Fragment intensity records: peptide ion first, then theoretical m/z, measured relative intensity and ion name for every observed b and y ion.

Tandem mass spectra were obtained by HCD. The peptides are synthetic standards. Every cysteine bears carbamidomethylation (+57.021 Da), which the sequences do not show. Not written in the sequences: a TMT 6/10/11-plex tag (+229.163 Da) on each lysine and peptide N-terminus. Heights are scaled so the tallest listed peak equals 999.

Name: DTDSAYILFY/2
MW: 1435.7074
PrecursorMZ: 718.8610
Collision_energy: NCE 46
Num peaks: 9
182.081 50 y1
329.150 20 y2
345.197 140 b1
446.245 60 b2
561.272 559 b3
648.304 619 b4
719.341 999 b5
882.404 440 b6
995.488 40 b7

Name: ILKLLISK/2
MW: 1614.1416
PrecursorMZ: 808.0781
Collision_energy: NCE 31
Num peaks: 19
343.254 599 b1
376.276 569 y1
456.338 330 b2
463.308 999 y2
520.386 200 b5++
576.392 589 y3
576.928 300 b6++
580.413 120 y6++
620.444 130 b7++
636.955 480 y7++
689.476 470 y4
802.560 589 y5
813.596 500 b3
926.680 470 b4
1039.764 609 b5
1152.848 829 b6
1159.818 350 y6
1239.880 250 b7
1272.902 599 y7

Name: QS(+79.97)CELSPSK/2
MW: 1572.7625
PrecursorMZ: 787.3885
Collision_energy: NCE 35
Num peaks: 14
358.229 490 b1
376.276 370 y1
445.263 50 y6++
463.308 80 y2
525.227 40 b2
560.361 999 y3
647.393 629 y4
760.477 320 y5
814.300 100 b4
889.519 90 y6
927.384 90 b5
1014.417 30 b6
1049.550 240 y7
1216.548 40 y8

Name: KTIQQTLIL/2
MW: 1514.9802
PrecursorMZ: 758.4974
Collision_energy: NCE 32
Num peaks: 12
245.186 30 y2
465.313 40 b4++
529.342 160 b5++
579.866 669 b6++
587.428 20 b1
636.408 999 b7++
692.950 509 b8++
801.560 20 b3
929.618 30 b4
1057.677 20 b5
1158.725 20 b6
1271.809 20 b7

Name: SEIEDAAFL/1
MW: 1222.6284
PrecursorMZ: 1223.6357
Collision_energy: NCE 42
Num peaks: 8
279.170 10 y2
317.202 450 b1
446.245 999 b2
559.329 180 b3
688.371 160 b4
803.398 649 b5
874.436 80 b6
945.473 10 b7

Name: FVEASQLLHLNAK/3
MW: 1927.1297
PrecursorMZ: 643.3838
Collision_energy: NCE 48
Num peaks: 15
224.160 30 y2++
376.276 410 y1
377.239 529 b1
406.253 60 y5++
447.313 370 y2
476.307 500 b2
561.356 699 y3
605.350 999 b3
674.440 440 y4
676.387 709 b4
763.419 539 b5
811.499 110 y5
891.477 669 b6
1004.561 200 b7
1117.646 50 b8

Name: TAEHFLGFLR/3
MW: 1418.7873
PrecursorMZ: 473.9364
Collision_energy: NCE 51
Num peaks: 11
175.119 420 y1
288.203 60 y2
331.218 809 b1
334.682 90 b4++
402.255 839 b2
435.271 20 y3
492.293 150 y4
531.298 999 b3
605.377 110 y5
668.357 50 b4
752.445 40 y6

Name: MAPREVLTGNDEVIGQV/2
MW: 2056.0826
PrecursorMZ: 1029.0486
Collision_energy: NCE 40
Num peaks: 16
118.086 10 y1
246.145 30 y2
361.211 180 b1
432.248 210 b2
564.326 30 b8++
592.837 30 b9++
649.858 100 b10++
685.402 40 b4
707.372 999 b11++
771.893 380 b12++
814.444 30 b5
821.427 50 b13++
913.513 30 b6
1026.597 30 b7
1413.736 210 b11
1542.778 40 b12

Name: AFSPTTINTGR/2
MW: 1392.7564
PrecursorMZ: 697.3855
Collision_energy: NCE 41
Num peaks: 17
175.119 480 y1
232.140 170 y2
301.207 999 b1
333.188 140 y3
447.231 170 y4
448.276 559 b2
535.308 779 b3
560.315 120 y5
632.361 10 b4
661.363 110 y6
733.408 260 b5
762.410 90 y7
834.456 340 b6
859.463 340 y8
946.495 200 y9
1061.583 50 b8
1093.564 210 y10

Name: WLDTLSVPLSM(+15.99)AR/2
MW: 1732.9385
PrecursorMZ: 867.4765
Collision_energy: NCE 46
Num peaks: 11
175.119 999 y1
246.156 519 y2
416.250 989 b1
529.334 300 b2
644.361 989 b3
745.408 440 b4
858.492 240 b5
945.524 240 b6
1044.593 30 b7
1141.646 60 b8
1254.729 40 b9

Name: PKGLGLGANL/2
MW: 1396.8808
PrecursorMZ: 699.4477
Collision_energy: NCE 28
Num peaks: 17
246.145 90 y2
374.203 20 y4
456.308 80 b5++
487.287 20 y5
512.850 290 b6++
541.360 220 b7++
544.309 40 y6
576.879 579 b8++
633.900 999 b9++
684.481 40 b2
714.414 20 y8
741.502 20 b3
854.586 50 b4
911.608 30 b5
1024.692 40 b6
1081.713 20 b7
1152.750 50 b8

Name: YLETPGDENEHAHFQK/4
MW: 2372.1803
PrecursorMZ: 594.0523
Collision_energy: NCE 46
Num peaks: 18
376.276 360 y1
393.234 999 b1
394.734 90 y4++
430.253 20 y5++
498.782 50 y6++
504.334 380 y2
506.318 749 b2
620.325 20 y8++
635.360 819 b3
651.403 450 y3
684.847 10 y9++
736.408 130 b4
742.360 10 y10++
770.871 30 y11++
788.462 240 y4
859.499 130 y5
996.558 20 y6
1005.509 10 b7

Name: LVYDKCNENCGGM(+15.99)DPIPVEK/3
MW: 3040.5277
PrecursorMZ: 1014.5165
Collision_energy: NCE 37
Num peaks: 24
343.254 190 b1
351.223 50 y4++
376.276 260 y1
442.323 130 b2
505.318 200 y2
539.339 40 b5++
604.387 60 y3
605.386 60 b3
619.354 30 b6++
676.376 50 b7++
701.440 999 y4
720.413 200 b4
740.897 80 b8++
797.919 90 b9++
814.524 30 y5
877.934 40 b10++
906.445 30 b11++
911.576 310 y6
934.955 90 b12++
1026.603 20 y7
1065.987 60 b14++
1077.671 20 b5
1114.513 10 b15++
1594.830 10 b9

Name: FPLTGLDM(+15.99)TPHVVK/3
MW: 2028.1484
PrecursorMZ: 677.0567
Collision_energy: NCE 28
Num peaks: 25
356.239 140 y4++
376.276 280 y1
377.239 509 b1
404.766 999 y5++
455.290 70 y6++
475.344 539 y2
528.807 380 y7++
574.413 300 y3
586.321 60 y8++
587.375 80 b3
642.863 10 y9++
688.423 80 b4
711.471 120 y4
721.897 40 y11++
728.379 210 b11++
745.445 50 b5
777.913 120 b12++
808.524 260 y5
826.966 270 y13++
858.529 50 b6
909.572 20 y6
973.556 150 b7
1056.607 10 y7
1120.591 10 b8
1221.639 70 b9